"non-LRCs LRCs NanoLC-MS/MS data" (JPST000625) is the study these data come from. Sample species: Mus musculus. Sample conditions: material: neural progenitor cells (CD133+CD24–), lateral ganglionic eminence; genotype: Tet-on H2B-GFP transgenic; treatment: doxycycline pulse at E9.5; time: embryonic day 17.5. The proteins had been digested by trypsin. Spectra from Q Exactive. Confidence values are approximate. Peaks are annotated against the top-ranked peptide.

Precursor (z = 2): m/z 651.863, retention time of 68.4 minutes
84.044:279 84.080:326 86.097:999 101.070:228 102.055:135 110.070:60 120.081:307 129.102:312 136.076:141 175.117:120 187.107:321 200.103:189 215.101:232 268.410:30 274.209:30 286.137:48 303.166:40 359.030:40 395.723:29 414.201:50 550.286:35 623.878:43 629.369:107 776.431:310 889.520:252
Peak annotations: L/I immonium at 86.097 | a2 at 187.107 | y6 at 776.431 | F immonium at 120.081 | Q-NH3 immonium at 84.044 | y7 at 889.520 | b2 at 215.101 | Q immonium at 101.070 | internal AQ at 200.103 | y1 at 175.117 | y5 at 629.369 | b4 at 414.201 | b3 at 286.137
Sequence: DVAQIFNNILR
Confidence: 99%
Could also be: none
PTMs: none; Elemental formula: C58H95N17O17; Calculated mass: 1301.7092 Da; Intensity explained: 74%; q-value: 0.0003; From protein: Calcium-binding protein 39 (Cab39, Q06138); Location: 97-107; Observed mass: 1301.711 Da